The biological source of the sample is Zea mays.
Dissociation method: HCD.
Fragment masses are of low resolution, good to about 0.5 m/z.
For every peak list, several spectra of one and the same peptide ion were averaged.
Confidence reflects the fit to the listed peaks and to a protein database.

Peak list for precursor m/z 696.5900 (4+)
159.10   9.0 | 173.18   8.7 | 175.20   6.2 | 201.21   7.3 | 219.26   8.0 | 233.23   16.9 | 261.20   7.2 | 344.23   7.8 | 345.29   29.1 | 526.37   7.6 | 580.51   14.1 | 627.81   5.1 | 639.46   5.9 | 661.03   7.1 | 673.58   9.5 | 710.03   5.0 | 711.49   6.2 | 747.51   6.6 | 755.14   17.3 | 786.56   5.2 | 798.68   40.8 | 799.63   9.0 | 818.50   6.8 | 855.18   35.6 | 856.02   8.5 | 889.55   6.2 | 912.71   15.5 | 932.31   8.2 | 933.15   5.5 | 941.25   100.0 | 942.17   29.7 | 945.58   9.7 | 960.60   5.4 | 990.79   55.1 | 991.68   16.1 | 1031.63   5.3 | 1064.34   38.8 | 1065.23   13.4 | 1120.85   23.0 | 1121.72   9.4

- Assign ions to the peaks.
  941.25,y16²⁺
990.79,y17²⁺
798.68,y13²⁺
1064.34,y18²⁺
855.18,y14²⁺
345.29,y3
1120.85,y19²⁺
755.14,y12²⁺
912.71,y15²⁺
580.51,y9²⁺
673.58,y11²⁺
159.10,b2
344.23,b4
526.37,b6-H2O
661.03,y17³⁺
175.20,y1
711.49,y6
639.46,b7-H2O
960.60,b10
786.56,b8-H2O
627.81,y16³⁺
710.03,y18³⁺

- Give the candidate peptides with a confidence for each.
  TGGQTVLFVGDLSYADRYEHNDGIR, probability 99%

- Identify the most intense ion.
  m/z 941.25: y16²⁺, the last 16 residues (GDLSYADRYEHNDGIR), charge 2+.